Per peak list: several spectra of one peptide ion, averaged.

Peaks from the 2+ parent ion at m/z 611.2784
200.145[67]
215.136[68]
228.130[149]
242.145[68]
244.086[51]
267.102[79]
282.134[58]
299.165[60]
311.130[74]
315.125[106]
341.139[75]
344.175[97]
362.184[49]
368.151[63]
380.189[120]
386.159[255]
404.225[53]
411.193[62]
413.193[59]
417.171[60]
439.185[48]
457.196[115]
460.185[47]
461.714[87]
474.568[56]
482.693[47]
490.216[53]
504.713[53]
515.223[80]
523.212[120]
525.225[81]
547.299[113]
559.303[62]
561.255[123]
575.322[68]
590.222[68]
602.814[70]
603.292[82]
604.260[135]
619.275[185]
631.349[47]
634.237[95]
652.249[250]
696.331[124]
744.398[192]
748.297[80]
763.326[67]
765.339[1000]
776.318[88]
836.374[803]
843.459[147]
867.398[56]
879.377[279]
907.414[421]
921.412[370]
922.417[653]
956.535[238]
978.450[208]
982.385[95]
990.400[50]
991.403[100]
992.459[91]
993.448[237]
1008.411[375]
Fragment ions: 490.216 = y4; 561.255 = y5; 765.339 = y7; 836.374 = y8; 907.414 = y9; 978.450 = y10; 244.086 = b3; 315.125 = b4; 386.159 = b5; 457.196 = b6; 604.260 = b7; 368.151 = b5-H2O; 439.185 = b6-H2O
Peptide candidates:
* GGEAAAFGAEADR (99%)
Modifications: none | Formula: C50H76N16O20 | Theoretical neutral mass: 1220.5422 Da | Share of listed intensity explained: 36% | Bonds covered: 7 of 12 | Order not shown by the fragments: G1-E3, E10-R13

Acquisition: The sample under study is from Zea mays. Peptides were fragmented with CID.